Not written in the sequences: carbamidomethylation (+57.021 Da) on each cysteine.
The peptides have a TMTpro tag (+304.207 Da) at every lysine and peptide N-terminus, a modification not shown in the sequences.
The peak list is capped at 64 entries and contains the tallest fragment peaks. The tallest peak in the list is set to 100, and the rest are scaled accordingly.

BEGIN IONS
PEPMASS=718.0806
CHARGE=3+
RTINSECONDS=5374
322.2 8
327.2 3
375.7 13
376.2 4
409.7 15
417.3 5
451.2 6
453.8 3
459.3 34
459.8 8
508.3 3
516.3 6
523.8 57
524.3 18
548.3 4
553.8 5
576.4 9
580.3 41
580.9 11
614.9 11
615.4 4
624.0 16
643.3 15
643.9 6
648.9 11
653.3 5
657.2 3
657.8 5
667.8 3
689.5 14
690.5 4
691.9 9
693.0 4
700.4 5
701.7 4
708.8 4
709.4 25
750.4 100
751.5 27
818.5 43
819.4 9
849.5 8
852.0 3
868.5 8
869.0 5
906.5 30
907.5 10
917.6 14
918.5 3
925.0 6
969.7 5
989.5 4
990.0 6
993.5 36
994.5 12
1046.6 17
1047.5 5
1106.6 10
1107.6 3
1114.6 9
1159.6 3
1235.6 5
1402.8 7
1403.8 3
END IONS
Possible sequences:
1. ASLLEVELSGVPHVIER (very high)
Chemical formula: C90[13C]7H163N23[15N]2O29 | Intensity explained: 79% | Bond coverage: 14 of 16 | Protein: DNA double-strand break repair Rad50 ATPase (KY5_6483, A0A291QIF9) | Observed mass: 2151.220 Da
Fragment matches:
327.2  y5²⁺
375.7  y6²⁺
409.7  b5²⁺
417.3  y3
453.8  y8²⁺
459.3  b6²⁺
516.3  y4
523.8  b7²⁺
548.3  a3
553.8  y10²⁺
576.4  b3
580.3  b8²⁺
614.9  b9-H2O²⁺
624.0  b9²⁺
643.3  b10-H2O²⁺
653.3  y5
667.8  y12²⁺
689.5  b4
690.5  b4 iso1
750.4  y6
751.5  y6 iso1
818.5  b5
819.4  b5 iso1
849.5  y7
868.5  b14²⁺
906.5  y8
907.5  y8 iso1
917.6  b6
918.5  b6 iso1
925.0  b15²⁺
989.5  b16²⁺
993.5  y9
994.5  y9 iso1
1046.6  b7
1047.5  b7 iso1
1106.6  y10
1107.6  y10 iso1
1159.6  b8
1235.6  y11
1402.8  b11
1403.8  b11 iso1

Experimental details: Taxon: Streptomyces formicae. Experimental condition: material: whole-cell biomass; medium: SFM agar; time: 5 days growth. Enzyme: trypsin. Spectra from Orbitrap Eclipse, fragmentation method CID. Fragments were measured at unit resolution, so match them within 0.5 m/z.